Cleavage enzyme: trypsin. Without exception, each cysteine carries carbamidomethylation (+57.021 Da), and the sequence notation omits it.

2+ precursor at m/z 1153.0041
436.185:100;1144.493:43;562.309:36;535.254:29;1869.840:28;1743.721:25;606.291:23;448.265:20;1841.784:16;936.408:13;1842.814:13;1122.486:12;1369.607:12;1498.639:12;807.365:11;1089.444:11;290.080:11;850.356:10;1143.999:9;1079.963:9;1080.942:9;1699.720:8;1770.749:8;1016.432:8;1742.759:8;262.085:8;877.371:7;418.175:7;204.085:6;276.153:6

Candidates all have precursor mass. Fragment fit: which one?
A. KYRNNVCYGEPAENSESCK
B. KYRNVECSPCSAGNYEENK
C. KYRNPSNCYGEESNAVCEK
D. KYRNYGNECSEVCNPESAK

The answer is C.

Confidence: very high
Identified fragments:
262.085 → internal-CE-CO
276.153 → y2
290.080 → internal-CE
418.175 → y3-H2O
436.185 → y3
448.265 → b3
535.254 → y4
562.309 → b4
606.291 → y5
807.365 → y7
850.356 → b14++
877.371 → b15-NH3++
936.408 → y8
1079.963 → b18++
1122.486 → y10
1143.999 → precursor-H2O++
1144.493 → precursor-NH3++
1369.607 → b11
1498.639 → b12
1699.720 → b14
1742.759 → a15
1743.721 → y15
1770.749 → b15
1869.840 → b16